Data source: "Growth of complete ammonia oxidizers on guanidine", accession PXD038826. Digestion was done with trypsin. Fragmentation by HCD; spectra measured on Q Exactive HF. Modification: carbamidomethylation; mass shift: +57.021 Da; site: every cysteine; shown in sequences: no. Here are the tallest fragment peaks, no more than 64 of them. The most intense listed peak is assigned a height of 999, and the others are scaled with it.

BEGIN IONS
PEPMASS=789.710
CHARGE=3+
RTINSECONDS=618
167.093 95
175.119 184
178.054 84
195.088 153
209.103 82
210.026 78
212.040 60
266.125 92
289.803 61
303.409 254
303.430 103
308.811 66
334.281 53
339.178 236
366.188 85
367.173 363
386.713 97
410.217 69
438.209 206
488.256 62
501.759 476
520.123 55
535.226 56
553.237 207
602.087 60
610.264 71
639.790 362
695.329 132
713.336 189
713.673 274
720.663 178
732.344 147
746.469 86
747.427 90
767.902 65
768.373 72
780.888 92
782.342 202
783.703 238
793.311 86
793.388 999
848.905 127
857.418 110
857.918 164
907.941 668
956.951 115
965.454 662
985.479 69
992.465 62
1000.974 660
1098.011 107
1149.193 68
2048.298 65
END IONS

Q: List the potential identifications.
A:
1) TAGHADTQPVASNDTEAGRAQNR, probability 0.99

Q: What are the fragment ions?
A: 167.093 -> GH-CO internal, 175.119 -> y(1), 195.088 -> GH internal, 209.103 -> HA internal, 266.125 -> AGH internal, 339.178 -> a(4), 367.173 -> b(4), 386.713 -> y(7) 2+, 410.217 -> a(5), 438.209 -> b(5), 488.256 -> y(4), 501.759 -> y(9) 2+, 535.226 -> b(6)-H2O, 553.237 -> b(6), 695.329 -> y(13) 2+, 713.336 -> y(20) 3+, 713.673 -> y(20) 3+ 13C, 732.344 -> y(21) 3+, 782.342 -> b(8), 783.703 -> p-H2O 3+, 793.388 -> y(15) 2+, 848.905 -> y(16)-NH3 2+, 857.418 -> y(16) 2+, 857.918 -> y(16) 2+ 13C, 907.941 -> y(17) 2+, 956.951 -> y(18)-NH3 2+, 965.454 -> y(18) 2+, 985.479 -> y(9)-NH3, 992.465 -> y(19)-NH3 2+, 1000.974 -> y(19) 2+, 1098.011 -> y(21) 2+